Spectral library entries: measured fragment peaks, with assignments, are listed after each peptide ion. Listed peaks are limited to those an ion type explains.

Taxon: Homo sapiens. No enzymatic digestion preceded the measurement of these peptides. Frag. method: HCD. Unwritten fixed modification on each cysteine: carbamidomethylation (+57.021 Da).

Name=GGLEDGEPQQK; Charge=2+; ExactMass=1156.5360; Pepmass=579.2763
| M/Z | Height | Annotation |
| --- | --- | --- |
| 147.113 | 18 | y1 |
| 200.140 | 13 | a3 |
| 228.134 | 46 | b3 |
| 275.172 | 11 | y2 |
| 329.183 | 18 | a4 |
| 357.177 | 20 | b4 |
| 454.195 | 7 | b5-H2O |
| 472.204 | 12 | b5 |
| 483.256 | 11 | y4-NH3 |
| 500.284 | 100 | y4 |
| 522.257 | 10 | y9++ |
| 570.764 | 29 | precursor-NH3++ |
| 640.258 | 12 | b7-H2O |
| 658.269 | 15 | b7 |
| 686.348 | 46 | y6 |
| 801.375 | 80 | y7 |
| 912.406 | 11 | y8-H2O |
| 930.417 | 44 | y8 |
//
Conf.: 99%

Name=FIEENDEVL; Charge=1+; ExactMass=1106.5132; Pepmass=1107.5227
| M/Z | Height | Annotation |
| --- | --- | --- |
| 120.081 | 11 | Imm-F |
| 230.078 | 12 | int. ND |
| 233.165 | 15 | a2 |
| 261.160 | 25 | b2 |
| 344.145 | 20 | int. DEV |
| 355.125 | 16 | int. EEN-H2O |
| 359.119 | 26 | int. END |
| 373.137 | 18 | int. EEN |
| 390.202 | 37 | b3 |
| 458.188 | 59 | int. NDEV |
| 488.161 | 59 | int. EEND |
| 519.246 | 42 | b4 |
| 589.282 | 11 | y5 |
| 633.289 | 27 | b5 |
| 730.300 | 25 | b6-H2O |
| 731.289 | 14 | b6-NH3 |
| 748.314 | 84 | b6 |
| 829.362 | 16 | y7-H2O |
| 830.352 | 12 | y7-H2O isotope |
| 831.354 | 13 | y7-H2O 2nd isotope |
| 849.361 | 19 | a7 |
| 859.347 | 13 | b7-H2O |
| 860.333 | 64 | b7-NH3 |
| 877.360 | 100 | b7 |
| 948.431 | 35 | a8 |
| 958.422 | 36 | b8-H2O |
| 959.398 | 41 | b8-NH3 |
| 976.426 | 94 | b8 |
//
Conf.: 99%

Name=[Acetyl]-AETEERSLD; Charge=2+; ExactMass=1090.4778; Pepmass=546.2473
| M/Z | Height | Annotation |
| --- | --- | --- |
| 134.045 | 42 | y1 |
| 243.098 | 29 | b2 |
| 247.129 | 17 | y2 |
| 316.155 | 24 | y3-H2O |
| 326.134 | 26 | b3-H2O |
| 344.149 | 32 | b3 |
| 414.181 | 27 | b7-H2O++ |
| 425.201 | 22 | y7++ |
| 455.182 | 19 | b4-H2O |
| 480.719 | 14 | y8-H2O++ |
| 490.263 | 18 | y4 |
| 537.242 | 100 | precursor-H2O++ |
| 619.306 | 58 | y5 |
| 748.349 | 45 | y6 |
| 827.358 | 36 | b7-H2O |
| 845.365 | 41 | b7 |
| 849.395 | 51 | y7 |
| 958.448 | 21 | b8 |
//
Conf.: 99%